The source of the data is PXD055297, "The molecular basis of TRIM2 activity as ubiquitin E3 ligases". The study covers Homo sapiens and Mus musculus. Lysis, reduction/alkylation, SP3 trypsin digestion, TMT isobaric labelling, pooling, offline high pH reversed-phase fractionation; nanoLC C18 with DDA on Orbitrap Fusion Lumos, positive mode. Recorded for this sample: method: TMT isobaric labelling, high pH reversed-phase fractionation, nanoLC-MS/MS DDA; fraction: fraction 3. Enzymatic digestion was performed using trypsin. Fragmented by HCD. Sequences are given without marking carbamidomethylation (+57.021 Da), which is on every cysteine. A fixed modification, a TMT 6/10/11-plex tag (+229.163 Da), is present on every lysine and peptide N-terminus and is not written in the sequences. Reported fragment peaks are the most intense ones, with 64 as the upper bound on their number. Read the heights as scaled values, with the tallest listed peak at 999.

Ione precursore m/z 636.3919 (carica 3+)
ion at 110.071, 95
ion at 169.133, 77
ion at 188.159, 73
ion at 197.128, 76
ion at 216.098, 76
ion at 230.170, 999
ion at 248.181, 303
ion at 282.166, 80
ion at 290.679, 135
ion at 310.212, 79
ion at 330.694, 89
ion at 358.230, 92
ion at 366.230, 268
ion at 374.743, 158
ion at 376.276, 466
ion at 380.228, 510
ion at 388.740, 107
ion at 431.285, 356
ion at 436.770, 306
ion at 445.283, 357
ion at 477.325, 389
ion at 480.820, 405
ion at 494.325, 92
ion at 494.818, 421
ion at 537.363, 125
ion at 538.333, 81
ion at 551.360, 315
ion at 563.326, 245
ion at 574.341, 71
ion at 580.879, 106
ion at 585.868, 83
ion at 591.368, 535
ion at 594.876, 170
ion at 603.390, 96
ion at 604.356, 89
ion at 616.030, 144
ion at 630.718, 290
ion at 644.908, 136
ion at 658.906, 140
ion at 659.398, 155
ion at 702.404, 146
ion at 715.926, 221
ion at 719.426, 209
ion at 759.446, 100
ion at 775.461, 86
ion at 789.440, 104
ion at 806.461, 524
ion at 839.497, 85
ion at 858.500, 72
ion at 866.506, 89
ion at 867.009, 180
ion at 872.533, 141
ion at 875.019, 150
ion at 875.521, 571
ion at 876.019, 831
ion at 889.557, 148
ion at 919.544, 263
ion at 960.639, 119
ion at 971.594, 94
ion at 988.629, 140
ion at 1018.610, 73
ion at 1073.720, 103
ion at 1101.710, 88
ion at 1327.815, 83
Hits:
1. GHRPVLVLSQNTK	0.99
Modifications: only the fixed ones | Elemental formula: C79[13C]8H149N23[15N]2O22 | Theoretical neutral mass: 1906.1518 Da | Precursor error: +1.1 ppm | Share of listed intensity explained: 66% | Bond coverage: 9 of 12 | Neutral mass: 1906.154 Da | Specificity: one end was not made by the enzyme | Order taken from the database: G1-R3, P4-V5
Interpreted peaks: 230.170 cleaved tag; 591.368 y3; 806.461 y5; 380.228 b5-NH3++; 376.276 y1; 494.818 b7++; 477.325 y2; 445.283 b6++; 551.360 b8++; 436.770 b6-NH3++; 630.718 precursor-NH3+++; 919.544 y6; 563.326 b3-NH3; 715.926 b11++; 719.426 y4; 594.876 b9++; 659.398 b4-H2O; 889.557 b6; 702.404 y4-NH3; 872.533 b6-NH3; 658.906 b10++; 988.629 b7; 290.679 b3++; 960.639 a7; 388.740 b5++; 789.440 y5-NH3; 1073.720 a8; 759.446 b5-NH3; 110.071 Imm-H; 971.594 b7-NH3; 330.694 b4-NH3++; 1101.710 b8; 1327.815 y10; 585.868 b9-H2O++; 282.166 b3-NH3++; 310.212 internal PVL; 169.133 internal PV-CO; 216.098 internal SQ; 197.128 internal PV; 1018.610 y7; 574.341 y3-NH3